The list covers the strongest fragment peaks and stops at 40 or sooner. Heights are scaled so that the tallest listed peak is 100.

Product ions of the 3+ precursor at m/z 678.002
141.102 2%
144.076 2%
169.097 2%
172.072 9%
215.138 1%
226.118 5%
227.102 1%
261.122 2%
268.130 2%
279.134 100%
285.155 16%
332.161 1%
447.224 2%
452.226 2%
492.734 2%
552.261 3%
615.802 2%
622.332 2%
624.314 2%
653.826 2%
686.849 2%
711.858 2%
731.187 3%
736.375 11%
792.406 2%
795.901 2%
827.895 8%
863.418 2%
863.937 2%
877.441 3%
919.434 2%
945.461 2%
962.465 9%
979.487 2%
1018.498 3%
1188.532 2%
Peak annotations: 141.102 [internal-PA-CO], 144.076 [a2], 169.097 [internal-PA], 172.072 [b2], 227.102 [internal-PE], 261.122 [y2-H2O], 268.130 [b3-NH3], 279.134 [y2], 285.155 [b3], 332.161 [y3-H2O], 447.224 [y4], 452.226 [internal-LSHN], 622.332 [b6], 624.314 [internal-K[GG]FAY], 711.858 [b12++], 736.375 [b7], 877.441 [b15++], 962.465 [b9]
Best candidate: NGLLSHNPEK[GG]FAYPAPY
How sure: very high, 99%
PTMs: a diglycine remnant of ubiquitin on K10; Calculated monoisotopic mass: 2030.9850 Da; Explained intensity: 79%; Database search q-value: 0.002; Protein's organism: Mus musculus; Measured neutral mass: 2030.984 Da; Cleavage: one end was not made by the enzyme

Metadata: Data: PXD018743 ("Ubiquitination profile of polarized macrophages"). The sample was prepared from Mus musculus. Protein cleavage by trypsin. The instrument was Q Exactive, and the fragmentation method was HCD.